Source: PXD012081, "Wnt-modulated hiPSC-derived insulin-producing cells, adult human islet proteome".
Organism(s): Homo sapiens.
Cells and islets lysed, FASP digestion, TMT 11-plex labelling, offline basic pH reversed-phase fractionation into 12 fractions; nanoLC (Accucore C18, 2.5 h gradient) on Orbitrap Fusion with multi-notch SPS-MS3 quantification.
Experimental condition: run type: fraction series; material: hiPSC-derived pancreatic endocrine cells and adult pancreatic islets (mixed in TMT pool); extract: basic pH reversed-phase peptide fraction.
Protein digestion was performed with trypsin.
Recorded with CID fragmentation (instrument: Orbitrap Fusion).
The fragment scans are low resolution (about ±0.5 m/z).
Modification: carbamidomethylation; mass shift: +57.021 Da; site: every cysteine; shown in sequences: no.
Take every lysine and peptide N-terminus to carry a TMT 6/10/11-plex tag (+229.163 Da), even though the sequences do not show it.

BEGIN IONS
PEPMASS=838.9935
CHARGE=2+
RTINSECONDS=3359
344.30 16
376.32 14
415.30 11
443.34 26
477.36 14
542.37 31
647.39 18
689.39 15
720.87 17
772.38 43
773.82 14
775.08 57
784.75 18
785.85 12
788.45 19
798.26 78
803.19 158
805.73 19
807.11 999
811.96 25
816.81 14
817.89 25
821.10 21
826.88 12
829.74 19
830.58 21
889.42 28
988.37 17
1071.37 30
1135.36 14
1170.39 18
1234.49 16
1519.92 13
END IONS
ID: NVVM[Oxidation]VNQGLTK
Est. probability: 0.90
Chemical formula: C67[13C]8H131N17[15N]2O21S | Mass error: +1.7 ppm | Explained intensity: 8% | Bonds covered: 6 of 10 | Protein: G2/mitotic-specific cyclin-B1 (CCNB1, P14635) | Protein positions: 386-396
Matched peaks: y1 +K (376.32), y2 +T (477.36), y4 +GL (647.39), y6 +NQ (889.42), b2 +NV (443.34), b3 +V (542.37), b5 +M[Oxidation]V (788.45)